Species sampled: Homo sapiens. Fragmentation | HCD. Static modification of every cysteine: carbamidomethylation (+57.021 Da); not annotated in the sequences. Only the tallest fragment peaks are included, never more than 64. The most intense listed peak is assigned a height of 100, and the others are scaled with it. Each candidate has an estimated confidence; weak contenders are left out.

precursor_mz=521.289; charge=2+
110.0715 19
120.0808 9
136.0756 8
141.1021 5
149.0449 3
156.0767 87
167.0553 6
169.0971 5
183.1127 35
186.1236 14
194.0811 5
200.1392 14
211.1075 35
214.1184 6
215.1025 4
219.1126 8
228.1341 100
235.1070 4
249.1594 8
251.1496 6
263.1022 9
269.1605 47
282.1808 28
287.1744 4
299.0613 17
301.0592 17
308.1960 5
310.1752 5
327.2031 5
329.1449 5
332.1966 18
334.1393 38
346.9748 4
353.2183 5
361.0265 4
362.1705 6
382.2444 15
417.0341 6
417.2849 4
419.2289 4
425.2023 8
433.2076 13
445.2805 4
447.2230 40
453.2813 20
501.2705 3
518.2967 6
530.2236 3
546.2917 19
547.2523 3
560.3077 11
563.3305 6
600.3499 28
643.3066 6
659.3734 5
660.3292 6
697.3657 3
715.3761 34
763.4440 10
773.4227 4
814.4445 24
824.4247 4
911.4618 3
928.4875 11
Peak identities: {"b2": 228.1341, "y1": 156.0767, "y2": 269.1605, "int. DFAL": 447.2230, "int. DFA": 334.1393, "b2-NH3": 211.1075, "y6": 715.3761, "y5": 600.3499, "y7": 814.4445, "y4": 453.2813, "imm H": 110.0715, "int. FAL": 332.1966, "y3": 382.2444, "int. NV-CO": 186.1236, "a2": 200.1392, "int. VDFA": 433.2076, "y8": 928.4875, "int. DF": 263.1022, "imm F": 120.0808, "int. FA": 219.1126, "b4-NH3": 425.2023, "y2-H2O": 251.1496, "b6": 660.3292, "int. NV": 214.1184, "int. VDF": 362.1705, "b6-NH3": 643.3066, "b3": 327.2031, "b3-NH3": 310.1752, "int. NVD": 329.1449, "int. DF-CO": 235.1070, "int. FALI": 445.2805, "b7": 773.4227, "int. VD": 215.1025, "y8-NH3": 911.4618, "y6-H2O": 697.3657}
Possible sequences:
1. LNVDFALIH	very strong
Calculated monoisotopic mass: 1040.5655 Da; Bond coverage: 8 of 8; Order not shown by the fragments: none